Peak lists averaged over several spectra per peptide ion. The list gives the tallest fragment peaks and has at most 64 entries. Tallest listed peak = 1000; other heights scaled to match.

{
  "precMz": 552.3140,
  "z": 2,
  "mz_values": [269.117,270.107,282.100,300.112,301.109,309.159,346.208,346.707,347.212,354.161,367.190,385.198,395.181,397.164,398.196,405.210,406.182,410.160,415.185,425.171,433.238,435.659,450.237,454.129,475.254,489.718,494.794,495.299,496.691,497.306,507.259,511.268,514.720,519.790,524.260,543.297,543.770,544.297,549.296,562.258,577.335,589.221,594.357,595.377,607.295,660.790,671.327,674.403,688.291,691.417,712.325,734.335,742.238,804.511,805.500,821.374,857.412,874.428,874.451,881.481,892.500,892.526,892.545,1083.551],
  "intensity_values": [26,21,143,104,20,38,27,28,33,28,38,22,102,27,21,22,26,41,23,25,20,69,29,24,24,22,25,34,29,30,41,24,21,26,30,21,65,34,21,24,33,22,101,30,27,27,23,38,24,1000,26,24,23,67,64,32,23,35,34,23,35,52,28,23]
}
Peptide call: DPSLPPPRPK
Est. probability: 99%
Alternatives: none
Modified residues: none
Elemental formula: C50H82N14O14
Monoisotopic mass: 1102.6135 Da
Share of listed intensity explained: 50%
Order not fixed by the main ion series: P2-S3, P7-K10
Matched peaks: 691.417 y(6), 282.100 b(3)-H2O, 300.112 b(3), 395.181 b(4)-H2O, 594.357 y(5), 577.335 y(5)-NH3, 497.306 y(4), 346.208 y(6)++, 607.295 b(6), 494.794 y(9)++, 543.297 precursor-H2O++

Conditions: Source species: Zea mays. Which fragmentation method? CID.